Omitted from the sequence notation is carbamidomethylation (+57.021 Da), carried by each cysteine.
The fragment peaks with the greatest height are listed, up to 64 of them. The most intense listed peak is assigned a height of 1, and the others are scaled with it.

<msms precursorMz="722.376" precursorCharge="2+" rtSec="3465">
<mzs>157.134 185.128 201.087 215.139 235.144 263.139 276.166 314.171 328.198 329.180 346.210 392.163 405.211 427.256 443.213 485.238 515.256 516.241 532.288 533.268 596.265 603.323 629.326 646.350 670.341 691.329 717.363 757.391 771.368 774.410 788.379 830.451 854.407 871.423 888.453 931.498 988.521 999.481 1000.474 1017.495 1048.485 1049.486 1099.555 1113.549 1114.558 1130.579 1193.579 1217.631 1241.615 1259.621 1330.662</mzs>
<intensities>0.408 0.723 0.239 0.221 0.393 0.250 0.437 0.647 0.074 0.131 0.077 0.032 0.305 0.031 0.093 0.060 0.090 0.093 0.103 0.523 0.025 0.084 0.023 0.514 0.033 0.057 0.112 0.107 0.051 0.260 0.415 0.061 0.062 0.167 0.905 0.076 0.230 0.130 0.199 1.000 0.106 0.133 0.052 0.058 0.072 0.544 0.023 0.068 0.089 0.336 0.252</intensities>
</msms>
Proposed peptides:
  IAELENQLQETR - 0.99
Share of listed intensity explained: 75%
Bond coverage: 10 of 11
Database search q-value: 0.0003
Protein match: Leucine-rich repeat-containing protein DDB_G0290503 isoform X1 (LOC106569441, A0ABM3CUI0)
Precursor neutral mass: 1442.737 Da
Residues the ladder does not order: T11-R12
Fragment ions: a2 at 157.134 | b2 at 185.128 | int. AE at 201.087 | y2 at 276.166 | b3 at 314.171 | y3 at 405.211 | b4 at 427.256 | int. AELE at 443.213 | int. LENQ at 485.238 | y4-H2O at 515.256 | y4-NH3 at 516.241 | y4 at 533.268 | y5-NH3 at 629.326 | y5 at 646.350 | b6 at 670.341 | y6-NH3 at 757.391 | y6 at 774.410 | y7-NH3 at 871.423 | y7 at 888.453 | y8-H2O at 999.481 | y8-NH3 at 1000.474 | y8 at 1017.495 | y9-NH3 at 1113.549 | y9-NH3 13C at 1114.558 | y9 at 1130.579 | y10-H2O at 1241.615 | y10 at 1259.621 | y11 at 1330.662

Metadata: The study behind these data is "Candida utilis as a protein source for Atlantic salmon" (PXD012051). Species sampled: Salmo salar. Conditions of this sample: material: blood plasma. Cleavage enzyme: trypsin. Instrument = Q Exactive.